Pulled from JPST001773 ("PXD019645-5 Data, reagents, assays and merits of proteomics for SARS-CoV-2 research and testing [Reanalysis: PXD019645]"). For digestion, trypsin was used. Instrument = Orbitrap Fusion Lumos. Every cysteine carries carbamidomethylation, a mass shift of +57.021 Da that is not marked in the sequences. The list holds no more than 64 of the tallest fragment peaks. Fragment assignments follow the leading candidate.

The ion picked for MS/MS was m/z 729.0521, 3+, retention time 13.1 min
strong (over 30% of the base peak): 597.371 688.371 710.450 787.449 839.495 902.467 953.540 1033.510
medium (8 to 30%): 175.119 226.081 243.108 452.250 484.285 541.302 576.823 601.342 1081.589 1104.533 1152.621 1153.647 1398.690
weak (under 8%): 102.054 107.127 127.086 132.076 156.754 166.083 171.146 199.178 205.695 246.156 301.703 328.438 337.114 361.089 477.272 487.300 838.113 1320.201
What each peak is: y(9) at 1033.510, y(8) at 902.467, y(6) at 688.371, b(7) at 839.495, b(6) at 710.450, b(5) at 597.371, y(7) at 787.449, b(8) at 953.540, y(10) at 1104.533, b(4) at 484.285, y(5) at 601.342, y(1) at 175.119, internal NQ at 243.108, b(10) at 1152.621, b(10)++ at 576.823, b(9)++ at 541.302, b(12) at 1398.690, b(9) at 1081.589, b(8)++ at 477.272, y(2) at 246.156, y(4) at 487.300, Imm-E at 102.054, b(2)-NH3++ at 127.086
Leading candidate: IRVDILENQAMDVSNQLAR
Certainty: confident
Modified residues: none
Elemental formula: C91H157N29O31S
Cleavages seen: 14 of 18
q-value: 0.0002
Neutral mass: 2184.134 Da
Order not fixed by the main ion series: I1-D4, Q16-L17